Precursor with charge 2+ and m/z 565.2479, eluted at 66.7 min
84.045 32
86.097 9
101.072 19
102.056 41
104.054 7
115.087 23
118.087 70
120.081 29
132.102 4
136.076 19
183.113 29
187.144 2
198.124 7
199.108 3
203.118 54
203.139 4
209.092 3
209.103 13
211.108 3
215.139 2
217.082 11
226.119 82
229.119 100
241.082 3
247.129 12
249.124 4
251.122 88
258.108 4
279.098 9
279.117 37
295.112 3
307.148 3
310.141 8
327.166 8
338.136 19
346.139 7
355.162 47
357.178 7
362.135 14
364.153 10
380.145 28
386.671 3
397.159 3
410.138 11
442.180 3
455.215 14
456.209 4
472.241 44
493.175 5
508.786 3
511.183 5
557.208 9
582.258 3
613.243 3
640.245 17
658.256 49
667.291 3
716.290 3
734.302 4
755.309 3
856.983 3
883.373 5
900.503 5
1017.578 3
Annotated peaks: 118.087 [y1], 247.129 [y2], 472.241 [y4], 279.117 [b2], 442.180 [b3], 557.208 [b4], 658.256 [b5], 755.309 [b6], 883.373 [b7], 229.119 [y2-18], 357.178 [y3-18], 455.215 [y4-17], 640.245 [b5-18], 251.122 [a2], 198.124 [internal PQ-28], 199.108 [internal TP], 217.082 [internal DT], 226.119 [internal PQ], 258.108 [internal QE], 279.098 [internal YD], 295.112 [internal MY], 327.166 [internal TPQ], 355.162 [internal PQE], 362.135 [internal YDT-18], 380.145 [internal YDT], 410.138 [internal MYD], 456.209 [internal TPQE], 511.183 [internal MYDT], 84.045 [imm(E-18)], 101.072 [imm(Q)], 102.056 [imm(E)], 104.054 [imm(M)], 120.081 [imm(F)], 136.076 [imm(Y)]
Possible sequences:
1. FMYDTPQEV - near certain
PTMs: none | Formula: C51H72N10O17S | Calculated monoisotopic mass: 1128.4798 Da | Share of listed intensity explained: 78% | Cleavages seen: 7 of 8 | From protein: Complement factor B (CFB, P00751) | Organism: Homo sapiens | Order not fixed by the main ion series: F1-M2

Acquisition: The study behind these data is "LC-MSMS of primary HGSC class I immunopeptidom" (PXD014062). Origin (species): Homo sapiens. Survey of the MHC class I immunopeptidome of primary high-grade serous ovarian cancer tumors to find tumor-specific antigens, including those from non-exonic and aberrantly expressed sequences. Each tumor was analysed separately, with some tumors injected twice; there are no treatment or control groups. The sample: material: ovarian tumor tissue; clinical group: high-grade serous ovarian carcinoma; extract: MHC class I immunoprecipitated peptides (W6/32). No protease was used to prepare these peptides. Which instrument? Q Exactive HF.